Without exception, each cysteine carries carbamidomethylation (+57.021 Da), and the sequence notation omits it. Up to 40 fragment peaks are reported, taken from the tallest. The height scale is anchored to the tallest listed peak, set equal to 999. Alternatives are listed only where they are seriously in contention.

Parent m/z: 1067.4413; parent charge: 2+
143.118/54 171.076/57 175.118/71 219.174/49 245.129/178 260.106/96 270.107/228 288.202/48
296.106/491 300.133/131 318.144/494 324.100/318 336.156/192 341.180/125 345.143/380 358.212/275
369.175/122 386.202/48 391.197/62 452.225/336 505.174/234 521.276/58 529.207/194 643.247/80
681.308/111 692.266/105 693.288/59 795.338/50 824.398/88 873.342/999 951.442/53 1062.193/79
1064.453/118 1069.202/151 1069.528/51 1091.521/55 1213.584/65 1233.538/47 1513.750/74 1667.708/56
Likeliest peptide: FSTMPFLYCNPGDVCYY
Probability correct: 0.90
PTMs: only the fixed ones | Matched intensity: 54% | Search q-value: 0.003 | From protein: Collagen alpha-2(IV) chain (COL4A2, P08572) | Location: 1541-1557 | Species: Homo sapiens | Precursor neutral mass: 2132.868 Da | Order not shown by the fragments: F1-T3, M4-L7, Y8-N10, P11-V14
Peak annotations: 873.34 y7 | 318.14 b3-H2O | 345.14 y2 | 358.21 int. PFL | 505.17 y3 | 270.11 int. PGD | 529.21 int. PGDVC | 336.16 b3 | 369.18 int. PGDV | 681.31 int. PFLYC | 692.27 int. PGDVCY | 824.40 b7 | 521.28 int. PFLY

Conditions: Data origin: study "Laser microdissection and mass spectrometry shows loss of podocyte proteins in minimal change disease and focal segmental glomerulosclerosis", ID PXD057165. Species of origin: Homo sapiens. The peptides come from proteins digested with trypsin. Instrument used: Q Exactive.